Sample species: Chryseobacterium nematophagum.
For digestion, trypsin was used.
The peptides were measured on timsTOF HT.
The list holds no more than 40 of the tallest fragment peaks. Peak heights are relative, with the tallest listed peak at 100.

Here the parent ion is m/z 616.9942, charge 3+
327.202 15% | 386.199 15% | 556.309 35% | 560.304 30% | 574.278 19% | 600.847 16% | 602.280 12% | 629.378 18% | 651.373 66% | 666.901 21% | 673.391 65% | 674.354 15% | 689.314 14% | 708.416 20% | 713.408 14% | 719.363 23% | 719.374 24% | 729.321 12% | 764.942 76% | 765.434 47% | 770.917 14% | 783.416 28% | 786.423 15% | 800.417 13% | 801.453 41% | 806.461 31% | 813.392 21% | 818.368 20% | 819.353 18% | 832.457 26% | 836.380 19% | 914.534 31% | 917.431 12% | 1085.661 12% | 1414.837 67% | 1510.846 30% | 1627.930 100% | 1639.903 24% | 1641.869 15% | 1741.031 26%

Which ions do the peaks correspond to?
y(6) (673.391), y(7) (801.453), y(8) (914.534), y(5) (560.304), b(8)-H2O (818.368), b(6) (574.278), b(8) (836.380), b(8)-NH3 (819.353), b(4) (386.199), b(7) (689.314), b(9)-H2O (917.431)

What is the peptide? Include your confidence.
AVNTSTDFVIQLDNAIK (secure)
Likely also present: NLVTGAYLVNITDEAGKVVLNKK/4 at m/z 615.60, with b(3) (327.202), b(6) (556.309), b(7) (719.374), b(8) (832.457), y(13) (1414.837), y(16) (1741.031)